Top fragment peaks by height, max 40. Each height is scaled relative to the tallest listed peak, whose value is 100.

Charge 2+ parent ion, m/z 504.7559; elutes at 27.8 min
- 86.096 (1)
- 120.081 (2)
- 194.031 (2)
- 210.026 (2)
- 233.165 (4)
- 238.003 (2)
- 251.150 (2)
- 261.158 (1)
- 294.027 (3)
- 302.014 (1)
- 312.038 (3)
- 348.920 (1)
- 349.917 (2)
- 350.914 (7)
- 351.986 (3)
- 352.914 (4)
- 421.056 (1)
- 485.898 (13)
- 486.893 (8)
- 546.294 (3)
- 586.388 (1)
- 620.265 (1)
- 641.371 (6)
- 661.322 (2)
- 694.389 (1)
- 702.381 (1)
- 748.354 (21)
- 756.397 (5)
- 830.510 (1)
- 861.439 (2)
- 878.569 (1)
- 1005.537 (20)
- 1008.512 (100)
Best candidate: FLSDGDRAK
Reliability: 99%
Calculated mass: 1007.5036 Da
Error: -6.3 ppm
Intensity explained: 60%
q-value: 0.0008
Measured neutral mass: 1007.497 Da
Labelled peaks:
- 86.096 (1) (immonium L/I)
- 120.081 (2) (immonium F)
- 194.031 (2) (?)
- 210.026 (2) (?)
- 233.165 (4) (a2)
- 238.003 (2) (?)
- 251.150 (2) (?)
- 261.158 (1) (b2)
- 294.027 (3) (?)
- 302.014 (1) (?)
- 312.038 (3) (?)
- 348.920 (1) (?)
- 349.917 (2) (?)
- 350.914 (7) (?)
- 351.986 (3) (?)
- 352.914 (4) (?)
- 421.056 (1) (?)
- 485.898 (13) (?)
- 486.893 (8) (?)
- 546.294 (3) (y5)
- 586.388 (1) (?)
- 620.265 (1) (?)
- 641.371 (6) (?)
- 661.322 (2) (y6)
- 694.389 (1) (?)
- 702.381 (1) (?)
- 748.354 (21) (y7)
- 756.397 (5) (?)
- 830.510 (1) (?)
- 861.439 (2) (y8)
- 878.569 (1) (?)
- 1005.537 (20) (?)
- 1008.512 (100) (prec)

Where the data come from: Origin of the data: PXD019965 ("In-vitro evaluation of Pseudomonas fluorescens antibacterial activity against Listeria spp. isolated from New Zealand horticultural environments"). Sample organism: Pseudomonas fluorescens. Pseudomonas fluorescens isolates from an apple packhouse that inhibit Listeria on solid media were profiled by whole-cell lysate proteomics to compare secretion system proteins, especially the type VI secretion system, among strains. Four strains were analysed. The sample: material: cells; medium: BHI broth; time: 24 h growth; extract: whole-cell lysate, tryptic digest. Peptides were produced with trypsin as the protease. Recorded on TripleTOF 6600.